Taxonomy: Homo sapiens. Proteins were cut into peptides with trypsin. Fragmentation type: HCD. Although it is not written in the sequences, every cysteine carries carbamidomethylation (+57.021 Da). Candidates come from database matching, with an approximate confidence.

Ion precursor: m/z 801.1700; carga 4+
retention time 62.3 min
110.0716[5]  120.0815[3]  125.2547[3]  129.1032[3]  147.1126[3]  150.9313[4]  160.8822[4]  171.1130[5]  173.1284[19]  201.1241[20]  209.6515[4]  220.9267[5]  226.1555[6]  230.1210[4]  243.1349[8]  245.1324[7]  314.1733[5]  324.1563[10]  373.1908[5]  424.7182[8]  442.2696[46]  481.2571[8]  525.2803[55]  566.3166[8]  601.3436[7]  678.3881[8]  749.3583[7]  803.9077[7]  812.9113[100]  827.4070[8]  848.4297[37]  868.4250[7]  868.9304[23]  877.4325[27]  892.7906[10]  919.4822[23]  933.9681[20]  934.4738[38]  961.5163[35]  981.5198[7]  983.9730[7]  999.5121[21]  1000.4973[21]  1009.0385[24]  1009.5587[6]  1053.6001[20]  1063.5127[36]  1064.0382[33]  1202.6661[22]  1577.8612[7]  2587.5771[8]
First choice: (+42.01)-RSLQPPELIGAMLEPTDEEPKEEKPPTK (fairly confident)
PTMs: acetylation on the N-terminus
Precursor error: +7.3 ppm
Intensity explained: 46%
Protein match: X antigen family member 2 (XAGE2, Q96GT9)
Position in protein: 15-42
Organism: Homo sapiens
Explained peaks: {"y14++": 812.91, "y4": 442.27, "y16++ isotope": 934.47, "y19++": 1063.51, "y15++": 877.43, "y15-NH3++": 868.93, "y17++": 999.51, "y16++": 933.97, "y9": 1053.60, "int. PPE": 324.16, "y15-H2O++": 868.43, "y14-H2O++": 803.91, "b14": 1577.86, "int. IGAM": 373.19, "y1": 147.11, "y1-H2O": 129.10}